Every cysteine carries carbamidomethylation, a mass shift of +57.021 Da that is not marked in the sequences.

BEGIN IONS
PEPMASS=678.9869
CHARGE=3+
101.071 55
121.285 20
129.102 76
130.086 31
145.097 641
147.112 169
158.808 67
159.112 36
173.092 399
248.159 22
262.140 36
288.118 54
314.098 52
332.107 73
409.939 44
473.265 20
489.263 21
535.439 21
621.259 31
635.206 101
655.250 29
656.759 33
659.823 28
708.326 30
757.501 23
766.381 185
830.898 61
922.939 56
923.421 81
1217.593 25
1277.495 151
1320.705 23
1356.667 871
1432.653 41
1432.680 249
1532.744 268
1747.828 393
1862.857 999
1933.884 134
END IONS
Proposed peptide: TADSEVNTDQDIEKNLDK - very high, 99%
Elemental formula: C82H135N23O37
Theoretical neutral mass: 2033.9389 Da
Precursor mass error: -0.0 ppm
Matched intensity: 68%
Bonds covered: 11 of 17
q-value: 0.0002
Protein's organism: Homo sapiens
Order taken from the database: D9-K14, N15-L16
Fragment matches:
101.071 imm. Q
129.102 y1-H2O
130.086 y1-NH3
145.097 a2
147.112 y1
173.092 b2
262.140 y2
288.118 b3
314.098 int(DSE-H2O)
332.107 int(DSE)
489.263 y4
659.823 y11^2+
708.326 y12-NH3^2+
766.381 y13^2+
830.898 y14^2+
922.939 y16-H2O^2+
923.421 y16-NH3^2+
1217.593 y10
1432.680 y12
1747.828 y15
1862.857 y16
1933.884 y17

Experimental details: Sample source (organism): Homo sapiens. Sample conditions: strain: HCT116; material: cells; treatment: DSP crosslinking; extract: immunoprecipitation, on-bead tryptic digest. Digestion was done with trypsin. What were the spectra measured on? Q Exactive Plus. Multiply charged fragments may be listed at their singly charged m/z, since the data were charge-deconvoluted.